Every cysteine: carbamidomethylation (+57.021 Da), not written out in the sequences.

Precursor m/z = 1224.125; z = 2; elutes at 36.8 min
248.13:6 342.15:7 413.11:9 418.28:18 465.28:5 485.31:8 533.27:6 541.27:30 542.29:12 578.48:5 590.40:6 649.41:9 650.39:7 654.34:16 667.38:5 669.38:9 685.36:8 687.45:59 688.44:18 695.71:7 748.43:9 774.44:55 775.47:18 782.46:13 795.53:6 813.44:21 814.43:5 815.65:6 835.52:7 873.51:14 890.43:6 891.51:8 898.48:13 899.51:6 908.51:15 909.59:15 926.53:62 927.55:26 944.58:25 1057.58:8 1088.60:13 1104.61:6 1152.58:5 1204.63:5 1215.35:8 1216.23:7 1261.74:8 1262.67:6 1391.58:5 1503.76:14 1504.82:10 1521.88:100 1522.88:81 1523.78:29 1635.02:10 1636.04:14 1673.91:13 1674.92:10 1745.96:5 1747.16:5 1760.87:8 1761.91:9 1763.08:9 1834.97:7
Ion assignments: 248.13 (y2), 342.15 (a4), 418.28 (y4), 485.31 (b5), 533.27 (y5), 590.40 (y6), 667.38 (b7-H2O), 669.38 (y7-H2O), 685.36 (b7), 687.45 (y7), 688.44 (y7 13C), 774.44 (y8), 775.47 (y8 13C), 795.53 (b8-H2O), 813.44 (b8), 814.43 (b8 13C), 873.51 (y9), 898.48 (a9), 908.51 (b9-H2O), 926.53 (b9), 944.58 (y10), 1057.58 (y11), 1204.63 (y12), 1215.35 (prec-H2O^2), 1261.74 (y13), 1262.67 (y13 13C), 1503.76 (b14), 1521.88 (y15), 1522.88 (y15 13C), 1635.02 (y16), 1673.91 (b16), 1674.92 (b16 13C), 1745.96 (y17-NH3), 1747.16 (y17-NH3 13C), 1760.87 (b17), 1761.91 (b17 13C)
Proposed sequence: GSKPDEAQIPYGFIAVSPGDGLTK 99%
PTMs: none
Elemental formula: C110H171N27O36
Calculated mass: 2446.2380 Da
Explained intensity: 69%
Bonds covered: 15 of 23
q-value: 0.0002
Observed mass: 2446.235 Da
Order taken from the database: G1-D5, E6-A7, P10-Y11, G21-L22, T23-K24

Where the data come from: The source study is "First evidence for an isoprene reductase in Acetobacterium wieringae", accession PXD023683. Sample details: organism: enrichment culture (Acetobacterium wieringae and Comamonas sp.); material: cells; medium: H2/bicarbonate minimal medium; treatment: isoprene; time: 10 days. The sample was digested using trypsin. Fragment spectra were generated by HCD and measured on Orbitrap Fusion Lumos. Fragment tolerance: 0.5 m/z.